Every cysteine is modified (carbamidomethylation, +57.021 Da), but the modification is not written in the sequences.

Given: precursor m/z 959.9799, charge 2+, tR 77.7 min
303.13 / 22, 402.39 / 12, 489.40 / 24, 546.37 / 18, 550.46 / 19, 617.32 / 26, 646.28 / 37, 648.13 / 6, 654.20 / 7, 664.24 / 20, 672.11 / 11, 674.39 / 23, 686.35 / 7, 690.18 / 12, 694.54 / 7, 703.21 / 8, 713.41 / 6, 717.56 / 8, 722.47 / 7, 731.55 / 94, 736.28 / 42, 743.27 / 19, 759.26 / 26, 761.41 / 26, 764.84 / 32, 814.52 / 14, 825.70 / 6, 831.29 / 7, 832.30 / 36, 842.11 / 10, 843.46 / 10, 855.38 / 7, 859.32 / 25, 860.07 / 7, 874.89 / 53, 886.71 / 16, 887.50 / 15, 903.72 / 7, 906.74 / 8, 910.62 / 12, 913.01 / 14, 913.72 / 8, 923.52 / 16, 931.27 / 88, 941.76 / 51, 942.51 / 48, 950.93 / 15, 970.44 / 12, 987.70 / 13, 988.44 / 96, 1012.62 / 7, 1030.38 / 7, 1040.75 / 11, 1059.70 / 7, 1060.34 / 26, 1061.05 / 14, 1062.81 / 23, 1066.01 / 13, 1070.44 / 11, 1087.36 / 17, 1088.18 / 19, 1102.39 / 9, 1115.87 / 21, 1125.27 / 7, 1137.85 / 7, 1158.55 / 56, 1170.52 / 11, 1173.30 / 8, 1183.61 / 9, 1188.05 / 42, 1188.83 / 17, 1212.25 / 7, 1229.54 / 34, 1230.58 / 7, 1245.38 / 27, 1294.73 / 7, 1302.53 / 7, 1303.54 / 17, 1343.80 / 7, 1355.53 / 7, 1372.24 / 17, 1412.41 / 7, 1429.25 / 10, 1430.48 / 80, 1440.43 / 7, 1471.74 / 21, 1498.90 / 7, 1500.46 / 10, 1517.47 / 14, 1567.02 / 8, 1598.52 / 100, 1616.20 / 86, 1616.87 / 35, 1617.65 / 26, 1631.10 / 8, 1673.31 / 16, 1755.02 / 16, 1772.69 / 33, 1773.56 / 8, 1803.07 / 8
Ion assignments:
* 303.13 = y3+
* 402.39 = y4+
* 489.40 = y5+
* 617.32 = y6+
* 674.39 = y7+
* 731.55 = y8+
* 859.32 = y9+
* 988.44 = y10+
* 1087.36 = y11+
* 1158.55 = y12+
* 1229.54 = y13+
* 1471.74 = y15+
* 736.28 = y15++
* 690.18 = b7+
* 761.41 = b8+
* 832.30 = b9+
* 931.27 = b10+
* 1060.34 = b11+
* 1245.38 = b13+
* 1302.53 = b14+
* 1430.48 = b15+
* 1517.47 = b16+
* 1616.87 = b17+
* 1772.69 = b19+
* 713.41 = y8-H2O+
* 970.44 = y10-H2O+
* 1070.44 = y11-NH3+
* 743.27 = b8-H2O+
* 1170.52 = b12-H2O+
* 1412.41 = b15-H2O+
* 1500.46 = b16-NH3+
* 672.11 = b7-H2O+ or y14++
* 950.93 = precursor-H2O++
* 1230.58 = y13+ 13C
* 1773.56 = b19+ 13C
Call: ASSMAEIAAVEQGGQSVGVK 99%
Formula: C79H135N23O30S | Mass error: -0.7 ppm | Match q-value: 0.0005 | Measured neutral mass: 1917.945 Da | Stretches of unproven order: A1-A5, E6-I7, G18-V19

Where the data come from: The sample is from Nephila pilipes. Enzyme used for proteolysis: trypsin. The mass spectrometer was LTQ Orbitrap. Fragment tolerance: 0.5 m/z.